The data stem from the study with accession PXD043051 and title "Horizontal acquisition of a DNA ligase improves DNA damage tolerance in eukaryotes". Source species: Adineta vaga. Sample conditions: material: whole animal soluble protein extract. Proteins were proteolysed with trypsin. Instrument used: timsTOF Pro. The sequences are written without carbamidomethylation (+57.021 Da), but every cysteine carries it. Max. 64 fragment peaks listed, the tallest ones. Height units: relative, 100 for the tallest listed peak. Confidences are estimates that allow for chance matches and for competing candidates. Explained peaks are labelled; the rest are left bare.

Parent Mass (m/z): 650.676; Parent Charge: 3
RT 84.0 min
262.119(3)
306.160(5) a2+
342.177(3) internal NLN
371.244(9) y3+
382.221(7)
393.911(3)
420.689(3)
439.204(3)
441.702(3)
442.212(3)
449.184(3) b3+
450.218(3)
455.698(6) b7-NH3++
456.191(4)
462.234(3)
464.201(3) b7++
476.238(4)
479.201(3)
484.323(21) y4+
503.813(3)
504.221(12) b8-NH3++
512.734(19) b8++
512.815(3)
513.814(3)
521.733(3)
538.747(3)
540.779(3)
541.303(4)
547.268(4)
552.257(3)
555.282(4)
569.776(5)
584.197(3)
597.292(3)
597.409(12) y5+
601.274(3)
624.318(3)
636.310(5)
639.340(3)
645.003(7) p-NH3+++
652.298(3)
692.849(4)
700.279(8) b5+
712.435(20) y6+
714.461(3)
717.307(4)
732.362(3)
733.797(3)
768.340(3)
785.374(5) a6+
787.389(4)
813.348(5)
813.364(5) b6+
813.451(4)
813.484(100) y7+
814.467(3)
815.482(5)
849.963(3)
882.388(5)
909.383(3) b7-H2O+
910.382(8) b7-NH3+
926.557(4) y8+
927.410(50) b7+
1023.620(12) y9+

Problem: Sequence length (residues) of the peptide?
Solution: Number of residues: 16.

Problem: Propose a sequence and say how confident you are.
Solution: WFDHNLNPITDIIPVR
Confidence: near certain

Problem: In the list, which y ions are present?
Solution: y3, y4, y5, y6, y7, y8 and y9.

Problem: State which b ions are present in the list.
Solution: b3, b5, b6, b7 and b8.

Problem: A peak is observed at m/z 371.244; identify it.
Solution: The identity of the m/z 371.244 peak is y3+: the last 3 residues (PVR), charge 1+.

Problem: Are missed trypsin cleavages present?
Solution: No.